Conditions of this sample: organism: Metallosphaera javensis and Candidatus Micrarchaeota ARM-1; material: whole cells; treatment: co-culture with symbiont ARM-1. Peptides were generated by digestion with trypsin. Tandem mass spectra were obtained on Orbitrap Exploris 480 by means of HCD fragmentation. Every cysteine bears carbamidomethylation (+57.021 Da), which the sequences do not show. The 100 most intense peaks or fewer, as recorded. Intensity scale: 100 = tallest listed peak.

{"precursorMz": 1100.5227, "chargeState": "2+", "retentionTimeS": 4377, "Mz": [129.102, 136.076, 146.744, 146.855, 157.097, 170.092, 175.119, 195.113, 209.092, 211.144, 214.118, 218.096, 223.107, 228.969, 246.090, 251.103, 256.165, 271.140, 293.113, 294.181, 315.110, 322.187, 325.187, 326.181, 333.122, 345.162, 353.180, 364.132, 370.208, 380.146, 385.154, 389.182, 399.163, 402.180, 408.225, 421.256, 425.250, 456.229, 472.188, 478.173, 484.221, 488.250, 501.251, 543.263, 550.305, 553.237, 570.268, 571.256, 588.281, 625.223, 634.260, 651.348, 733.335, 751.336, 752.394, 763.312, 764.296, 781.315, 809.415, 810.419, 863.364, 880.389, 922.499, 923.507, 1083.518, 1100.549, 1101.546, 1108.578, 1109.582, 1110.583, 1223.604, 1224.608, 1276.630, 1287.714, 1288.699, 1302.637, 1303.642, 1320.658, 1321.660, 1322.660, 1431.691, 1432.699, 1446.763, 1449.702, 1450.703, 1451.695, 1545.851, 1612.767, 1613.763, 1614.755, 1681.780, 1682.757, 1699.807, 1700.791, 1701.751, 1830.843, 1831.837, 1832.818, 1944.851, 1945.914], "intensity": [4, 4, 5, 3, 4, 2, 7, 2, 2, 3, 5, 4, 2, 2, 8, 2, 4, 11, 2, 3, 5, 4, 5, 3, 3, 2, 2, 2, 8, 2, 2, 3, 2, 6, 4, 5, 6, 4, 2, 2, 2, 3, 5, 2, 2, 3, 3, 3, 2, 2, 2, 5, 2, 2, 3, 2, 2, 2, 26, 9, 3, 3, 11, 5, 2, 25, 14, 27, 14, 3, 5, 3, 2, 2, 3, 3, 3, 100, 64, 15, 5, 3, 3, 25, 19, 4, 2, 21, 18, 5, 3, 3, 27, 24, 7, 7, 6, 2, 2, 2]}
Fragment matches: 1320.658 (y11), 1321.660 (y11 isotope), 1108.578 (y9), 1699.807 (y14), 809.415 (y7), 1449.702 (y12), 1612.767 (y13), 1450.703 (y12 isotope), 1613.763 (y13 isotope), 1322.660 (y11 2nd isotope), 1109.582 (y9 isotope), 922.499 (y8), 271.140 (int(GVN)), 810.419 (y7 isotope), 246.090 (int(NM)), 370.208 (b4), 175.119 (y1), 1830.843 (y15), 1831.837 (y15 isotope), 402.180 (int(GVNM)), 315.110 (int(NMS-H2O)), 214.118 (int(VN)), 1223.604 (y10), 1431.691 (y12-H2O), 501.251 (b5), 1614.755 (y13 2nd isotope), 421.256 (y3), 923.507 (y8 isotope), 651.348 (y5), 256.165 (b3), 322.187 (y2), 136.076 (Y immonium), 157.097 (b2), 1451.695 (y12 2nd isotope), 129.102 (a2), 218.096 (int(NM-CO)), 752.394 (y6), 333.122 (int(NMS)), 1110.583 (y9 2nd isotope), 1303.642 (y11-NH3), 1432.699 (y12-H2O isotope), 880.389 (b8), 863.364 (b8-NH3), 1224.608 (y10 isotope), 571.256 (b6-NH3), 570.268 (b6-H2O), 1682.757 (y14-NH3), 1302.637 (y11-H2O), 1681.780 (y14-H2O), 484.221 (b5-NH3), 399.163 (int(PDW)), 380.146 (int(SYE)), 353.180 (b4-NH3), 733.335 (b7-H2O), 588.281 (b6), 251.103 (int(SY)), 550.305 (y4), 223.107 (int(SY-CO)), 751.336 (b7), 345.162 (int(VNM)), 293.113 (int(YE))
Ranked matches:
- VGVNMSYEPDWIGTTEVFR [0.99]
Modifications: none
Calculated mass: 2199.0307 Da
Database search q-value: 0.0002
Precursor neutral mass: 2199.031 Da
Stretches of unproven order: V1-G2